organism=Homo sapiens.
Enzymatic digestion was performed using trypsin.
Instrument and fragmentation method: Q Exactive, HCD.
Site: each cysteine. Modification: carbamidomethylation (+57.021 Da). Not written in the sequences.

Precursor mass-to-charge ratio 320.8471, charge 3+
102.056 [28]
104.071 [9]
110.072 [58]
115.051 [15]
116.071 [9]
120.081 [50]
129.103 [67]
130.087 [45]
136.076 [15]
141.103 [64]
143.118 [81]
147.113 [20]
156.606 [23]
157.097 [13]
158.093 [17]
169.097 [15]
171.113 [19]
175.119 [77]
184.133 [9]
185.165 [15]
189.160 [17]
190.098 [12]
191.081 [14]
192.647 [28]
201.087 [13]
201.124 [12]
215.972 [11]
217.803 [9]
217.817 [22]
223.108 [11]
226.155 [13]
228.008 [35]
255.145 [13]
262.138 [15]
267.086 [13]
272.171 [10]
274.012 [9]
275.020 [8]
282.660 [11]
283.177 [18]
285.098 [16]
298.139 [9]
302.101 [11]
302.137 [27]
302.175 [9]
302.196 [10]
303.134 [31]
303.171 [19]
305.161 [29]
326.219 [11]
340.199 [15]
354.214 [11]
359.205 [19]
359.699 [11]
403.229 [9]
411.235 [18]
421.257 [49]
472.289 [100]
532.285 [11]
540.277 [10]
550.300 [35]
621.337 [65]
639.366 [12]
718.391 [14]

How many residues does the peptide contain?
A total of 7 residues.

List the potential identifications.
K(gg)PAEVFR
Estimated confidence: 0.99

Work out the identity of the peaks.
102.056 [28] [imm(E)]
104.071 [9] [unknown]
110.072 [58] [unknown]
115.051 [15] [unknown]
116.071 [9] [unknown]
120.081 [50] [imm(F)]
129.103 [67] [unknown]
130.087 [45] [unknown]
136.076 [15] [unknown]
141.103 [64] [unknown]
143.118 [81] [unknown]
147.113 [20] [unknown]
156.606 [23] [unknown]
157.097 [13] [unknown]
158.093 [17] [y1-NH3]
169.097 [15] [unknown]
171.113 [19] [unknown]
175.119 [77] [y1]
184.133 [9] [unknown]
185.165 [15] [unknown]
189.160 [17] [unknown]
190.098 [12] [unknown]
191.081 [14] [unknown]
192.647 [28] [unknown]
201.087 [13] [unknown]
201.124 [12] [unknown]
215.972 [11] [unknown]
217.803 [9] [unknown]
217.817 [22] [unknown]
223.108 [11] [unknown]
226.155 [13] [unknown]
228.008 [35] [unknown]
255.145 [13] [unknown]
262.138 [15] [unknown]
267.086 [13] [unknown]
272.171 [10] [unknown]
274.012 [9] [unknown]
275.020 [8] [unknown]
282.660 [11] [unknown]
283.177 [18] [unknown]
285.098 [16] [unknown]
298.139 [9] [int. PAE]
302.101 [11] [unknown]
302.137 [27] [unknown]
302.175 [9] [unknown]
302.196 [10] [unknown]
303.134 [31] [unknown]
303.171 [19] [unknown]
305.161 [29] [y2-NH3]
326.219 [11] [unknown]
340.199 [15] [b2]
354.214 [11] [unknown]
359.205 [19] [unknown]
359.699 [11] [y6++]
403.229 [9] [unknown]
411.235 [18] [b3]
421.257 [49] [y3]
472.289 [100] [unknown]
532.285 [11] [y4-H2O]
540.277 [10] [b4]
550.300 [35] [y4]
621.337 [65] [y5]
639.366 [12] [unknown]
718.391 [14] [y6]